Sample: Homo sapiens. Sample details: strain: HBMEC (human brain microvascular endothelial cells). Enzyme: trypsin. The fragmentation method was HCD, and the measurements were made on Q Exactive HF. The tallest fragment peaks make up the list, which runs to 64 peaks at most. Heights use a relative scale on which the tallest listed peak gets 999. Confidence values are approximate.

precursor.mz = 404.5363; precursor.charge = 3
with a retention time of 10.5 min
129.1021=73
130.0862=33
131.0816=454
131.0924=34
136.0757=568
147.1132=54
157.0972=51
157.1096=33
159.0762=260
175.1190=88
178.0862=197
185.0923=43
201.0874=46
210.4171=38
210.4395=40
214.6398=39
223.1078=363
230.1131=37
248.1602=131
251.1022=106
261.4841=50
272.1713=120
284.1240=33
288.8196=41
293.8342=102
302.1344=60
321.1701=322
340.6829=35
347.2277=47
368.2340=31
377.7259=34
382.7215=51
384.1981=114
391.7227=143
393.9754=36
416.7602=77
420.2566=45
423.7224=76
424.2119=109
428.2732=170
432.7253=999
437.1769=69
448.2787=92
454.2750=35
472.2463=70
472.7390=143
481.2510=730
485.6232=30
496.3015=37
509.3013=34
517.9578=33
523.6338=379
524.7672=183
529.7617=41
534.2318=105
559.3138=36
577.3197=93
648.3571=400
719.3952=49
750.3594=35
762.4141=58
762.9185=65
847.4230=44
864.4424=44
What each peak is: imm(Y) at 136.0757 | internal SP-CO at 157.0972 | y1-H2O+ at 157.1096 | y1+ at 175.1190 | internal SP at 185.0923 | y3++ at 214.6398 | a2+ at 223.1078 | b2+ at 251.1022 | y2+ at 272.1713 | y7+++ at 288.8196 | y8+++ at 321.1701 | y5++ at 340.6829 | y6++ at 384.1981 | y7-H2O++ at 423.7224 | y7-NH3++ at 424.2119 | y3+ at 428.2732 | y7++ at 432.7253 | internal PSHD at 437.1769 | y8-H2O++ at 472.2463 | y8-NH3++ at 472.7390 | y8++ at 481.2510 | y9++ at 524.7672 | internal PPSHD at 534.2318 | y6-NH3+ at 750.3594 | y7-NH3+ at 847.4230 | y7+ at 864.4424
Best hit: YSPPSHDRPR
Chance of being right: 99%
Other possibilities: none in contention
Mods: none; Elemental formula: C52H78N18O16; Share of listed intensity explained: 57%; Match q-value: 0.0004; Termini: one end was not made by the enzyme; Order not shown by the fragments: H6-D7